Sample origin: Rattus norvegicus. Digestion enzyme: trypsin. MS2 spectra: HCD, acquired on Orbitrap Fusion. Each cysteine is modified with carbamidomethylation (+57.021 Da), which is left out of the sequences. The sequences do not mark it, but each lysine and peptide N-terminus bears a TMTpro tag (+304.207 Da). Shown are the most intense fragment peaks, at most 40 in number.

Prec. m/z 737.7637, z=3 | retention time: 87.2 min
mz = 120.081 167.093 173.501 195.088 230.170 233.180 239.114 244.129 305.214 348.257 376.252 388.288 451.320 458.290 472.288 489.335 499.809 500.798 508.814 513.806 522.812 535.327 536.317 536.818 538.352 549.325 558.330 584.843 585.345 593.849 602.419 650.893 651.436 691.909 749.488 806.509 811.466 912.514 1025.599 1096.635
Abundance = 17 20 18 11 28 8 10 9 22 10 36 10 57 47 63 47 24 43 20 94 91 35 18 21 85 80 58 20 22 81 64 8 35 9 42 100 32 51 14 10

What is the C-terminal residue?
That is lysine (K).

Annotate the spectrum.
451.320 [y1 +K], 538.352 [y2 +S], 651.436 [y3 +L], 811.466 [y4 +C], 912.514 [y5 +T], 1025.599 [y6 +I], 1096.635 [y7 +A], 376.252 [b1 +A], 489.335 [b2 +L], 602.419 [b3 +L], 749.488 [b4 +F], 806.509 [b5 +G], 472.288 [b6++ +H], 522.812 [b7++ +T], 558.330 [b8++ +A], 593.849 [b9++ +A], 513.806 [b7-H2O++], 549.325 [b8-H2O++], 584.843 [b9-H2O++], 691.909 [b11-H2O++], 348.257 [a1], 167.093 [internal GH-CO], 195.088 [internal GH], 239.114 [internal HT], 244.129 [internal TAA], 120.081 [imm F], 305.214 [tag ion], 585.345 [b9-H2O++ M+1]

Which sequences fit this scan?
1. ALLFGHTAAITCLSK 0.99

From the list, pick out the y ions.
y1, y2, y3, y4, y5, y6 and y7.

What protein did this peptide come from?
WD repeat-containing protein 7 (Wdr7, Q9ERH3), residues 58 to 72.

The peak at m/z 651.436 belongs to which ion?
Identity of m/z 651.436: y3 - the last 3 residues (LSK), charge 1+.

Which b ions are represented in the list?
b1, b2, b3, b4, b5, b6, b7, b8 and b9.